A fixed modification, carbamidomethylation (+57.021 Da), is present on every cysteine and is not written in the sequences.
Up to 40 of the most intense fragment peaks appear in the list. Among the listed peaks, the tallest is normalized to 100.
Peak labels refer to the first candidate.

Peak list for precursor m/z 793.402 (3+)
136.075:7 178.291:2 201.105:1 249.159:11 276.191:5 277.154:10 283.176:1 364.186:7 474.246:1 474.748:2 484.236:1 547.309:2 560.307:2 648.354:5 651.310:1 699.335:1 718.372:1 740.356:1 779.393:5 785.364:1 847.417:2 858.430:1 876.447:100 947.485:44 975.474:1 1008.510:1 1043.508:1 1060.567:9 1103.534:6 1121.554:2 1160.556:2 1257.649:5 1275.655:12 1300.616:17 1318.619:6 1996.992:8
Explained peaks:
mz,ion
547.309,y5
648.354,y6 +T
779.393,y7 +M
876.447,y8 +P
947.485,y9 +A
474.246,y9++
1060.567,y10 +I
1275.655,y13 +GGT
277.154,b2 +YL
364.186,b3 +S
560.307,b5 +PV
718.372,b7 +SA
847.417,b8 +E
975.474,b10 +GA
1103.534,b11 +Q
1160.556,b12 +G
1318.619,b14 +GT
858.430,y8-H2O
1257.649,y13-H2O
1996.992,y21-H2O
1300.616,b14-H2O
249.159,a2
484.236,internal-PVSAE
136.075,Y immonium
Proposed peptide: YLSPVSAEGAQGGTIAPMTGTIEK
Estimated confidence: 0.99
PTMs: none | Monoisotopic mass: 2377.1835 Da | Cleavages seen: 14 of 23 | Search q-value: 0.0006 | Taxon: Mus musculus | Order taken from the database: Y1-L2, P4-V5, S6-A7, G9-A10, G13-T14, G20-K24

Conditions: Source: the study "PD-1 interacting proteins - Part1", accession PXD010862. The sample was obtained from Mus musculus. The sample: material: CD4+ effector T cells; extract: Strep-Tactin affinity purification of PD-1 complexes. The enzyme used for digestion was trypsin. Measurements were performed with Orbitrap Fusion Lumos as the instrument. Fragment peaks have been charge-reduced to 1+ wherever their charge could be determined.